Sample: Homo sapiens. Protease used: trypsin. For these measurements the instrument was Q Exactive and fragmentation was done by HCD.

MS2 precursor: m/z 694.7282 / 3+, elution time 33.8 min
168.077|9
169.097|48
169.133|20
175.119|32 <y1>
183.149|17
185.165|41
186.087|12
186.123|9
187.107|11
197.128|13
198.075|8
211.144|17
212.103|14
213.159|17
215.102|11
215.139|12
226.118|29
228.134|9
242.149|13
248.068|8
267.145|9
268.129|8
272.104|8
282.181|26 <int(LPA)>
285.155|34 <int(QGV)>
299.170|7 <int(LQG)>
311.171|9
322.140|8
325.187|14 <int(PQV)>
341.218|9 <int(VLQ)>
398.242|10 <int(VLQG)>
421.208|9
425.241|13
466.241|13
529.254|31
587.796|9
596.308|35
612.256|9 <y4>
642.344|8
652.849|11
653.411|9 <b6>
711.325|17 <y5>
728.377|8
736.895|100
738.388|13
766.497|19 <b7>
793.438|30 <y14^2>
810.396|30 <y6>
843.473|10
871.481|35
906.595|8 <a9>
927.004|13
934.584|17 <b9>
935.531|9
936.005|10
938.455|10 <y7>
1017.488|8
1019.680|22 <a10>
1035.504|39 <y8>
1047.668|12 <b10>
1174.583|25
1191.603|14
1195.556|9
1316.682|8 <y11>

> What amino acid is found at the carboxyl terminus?
Arginine, symbol R.

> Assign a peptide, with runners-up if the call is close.
RVLQGVLPALPQVVC(+57.02)NYR
Probability correct: 99%

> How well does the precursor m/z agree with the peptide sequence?
Theoretical m/z 694.7262; mass error +2.9 ppm.